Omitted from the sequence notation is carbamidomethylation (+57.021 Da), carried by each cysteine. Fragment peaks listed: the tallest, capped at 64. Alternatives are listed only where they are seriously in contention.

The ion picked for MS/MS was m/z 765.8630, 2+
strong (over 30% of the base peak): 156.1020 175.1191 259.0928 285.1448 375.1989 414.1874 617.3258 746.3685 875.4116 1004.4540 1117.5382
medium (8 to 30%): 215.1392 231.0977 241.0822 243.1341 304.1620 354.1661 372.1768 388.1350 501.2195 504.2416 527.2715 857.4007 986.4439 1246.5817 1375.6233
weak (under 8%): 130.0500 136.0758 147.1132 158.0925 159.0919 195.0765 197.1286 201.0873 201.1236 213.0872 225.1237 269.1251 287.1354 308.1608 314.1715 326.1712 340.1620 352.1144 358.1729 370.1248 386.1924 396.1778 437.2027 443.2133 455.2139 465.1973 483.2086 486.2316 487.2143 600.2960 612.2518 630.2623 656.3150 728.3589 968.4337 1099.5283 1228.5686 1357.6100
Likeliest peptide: [Acetyl]-IEELEEELEAER (prob. 0.50); else [Acetyl]-IEELEEEIEAER (prob. 0.50)
Neutral mass: 1529.711 Da
Fragment assignments, taking the likeliest candidate:
175.1191  y1
304.1620  y2
375.1989  y3
504.2416  y4
617.3258  y5
746.3685  y6
875.4116  y7
1004.4540  y8
1117.5382  y9
1246.5817  y10
1375.6233  y11
156.1020  b1
285.1448  b2
414.1874  b3
527.2715  b4
656.3150  b5
158.0925  y1-NH3
287.1354  y2-NH3
358.1729  y3-NH3
486.2316  y4-H2O
487.2143  y4-NH3
600.2960  y5-NH3
728.3589  y6-H2O
857.4007  y7-H2O
986.4439  y8-H2O
1099.5283  y9-H2O
1228.5686  y10-H2O
1357.6100  y11-H2O
396.1778  b3-H2O
386.1924  a3
201.0873  internal-EA
215.1392  internal-EL-CO
225.1237  internal-EL-H2O
231.0977  internal-EE-CO
241.0822  internal-EE-H2O
243.1341  internal-EL
259.0928  internal-EE
314.1715  internal-LEA
354.1661  internal-EEL-H2O
370.1248  internal-EEE-H2O
372.1768  internal-EEL
388.1350  internal-EEE
443.2133  internal-ELEA
501.2195  internal-EELE

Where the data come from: Sample source (organism): Homo sapiens. Sample conditions: clinical group: histologically normal; time: fetal; material: heart; extract: SDS-PAGE gel protein fractionation; method: gel fractionation, LTQ Orbitrap Velos; fraction: 07. Protein cleavage by trypsin. MS2 fragmentation method: HCD.